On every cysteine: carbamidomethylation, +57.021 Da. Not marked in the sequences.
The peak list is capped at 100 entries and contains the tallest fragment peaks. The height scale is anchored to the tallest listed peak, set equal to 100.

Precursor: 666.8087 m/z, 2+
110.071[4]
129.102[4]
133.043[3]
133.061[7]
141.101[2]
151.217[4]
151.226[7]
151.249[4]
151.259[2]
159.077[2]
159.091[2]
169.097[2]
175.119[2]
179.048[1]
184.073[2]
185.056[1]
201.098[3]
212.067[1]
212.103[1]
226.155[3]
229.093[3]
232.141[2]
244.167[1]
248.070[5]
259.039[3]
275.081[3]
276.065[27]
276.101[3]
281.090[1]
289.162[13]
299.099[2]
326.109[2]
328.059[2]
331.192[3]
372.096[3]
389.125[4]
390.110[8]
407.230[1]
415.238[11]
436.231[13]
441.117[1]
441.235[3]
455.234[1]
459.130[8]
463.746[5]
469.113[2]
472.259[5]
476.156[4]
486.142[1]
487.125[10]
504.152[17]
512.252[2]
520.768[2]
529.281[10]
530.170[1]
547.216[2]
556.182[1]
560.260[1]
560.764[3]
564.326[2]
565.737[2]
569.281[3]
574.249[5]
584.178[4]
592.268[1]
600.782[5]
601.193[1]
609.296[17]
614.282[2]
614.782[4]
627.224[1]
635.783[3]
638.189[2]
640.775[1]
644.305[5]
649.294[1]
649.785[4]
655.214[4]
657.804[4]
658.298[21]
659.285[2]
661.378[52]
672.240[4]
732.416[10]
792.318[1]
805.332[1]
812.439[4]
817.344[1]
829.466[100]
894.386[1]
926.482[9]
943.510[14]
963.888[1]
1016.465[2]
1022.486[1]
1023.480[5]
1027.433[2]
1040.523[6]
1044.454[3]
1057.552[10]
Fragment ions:
175.119 → y1 +R
232.141 → y2 +G
289.162 → y3 +G
436.231 → y4 +F
564.326 → y5 +K
661.378 → y6 +P
331.192 → y6^2
732.416 → y7 +A
829.466 → y8 +P
415.238 → y8^2
943.510 → y9 +N
472.259 → y9^2
1057.552 → y10 +N
529.281 → y10^2
609.296 → y11^2 +C
276.065 → b2 +DC
390.110 → b3 +N
504.152 → b4 +N
672.240 → b6 +PA
1044.454 → b9 +PKF
812.439 → y8-NH3
926.482 → y9-NH3
463.746 → y9-NH3^2
1040.523 → y10-NH3
520.768 → y10-NH3^2
600.782 → y11-NH3^2
372.096 → b3-H2O
486.142 → b4-H2O
487.125 → b4-NH3
584.178 → b5-NH3
655.214 → b6-NH3
1027.433 → b9-NH3
248.070 → a2
476.156 → a4
1016.465 → a9
657.804 → p-H2O^2
658.298 → p-NH3^2
141.101 → int. PA-CO
169.097 → int. PA
201.098 → int. NN-CO
212.103 → int. NP
226.155 → int. PK
229.093 → int. NN
275.081 → int. CN
389.125 → int. CNN
133.043 → immonium C(cam)
First choice: DCNNPAPKFGGR (99%)
Modifications: only the fixed ones; Formula: C55H85N19O18S; Monoisotopic mass: 1331.6041 Da; Explained intensity: 77%; Measured neutral mass: 1331.603 Da

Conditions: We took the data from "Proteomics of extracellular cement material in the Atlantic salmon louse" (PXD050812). The analysed material came from Lepeophtheirus salmonis. The protease used was trypsin. Fragmentation was carried out by HCD, with Orbitrap Eclipse as the instrument.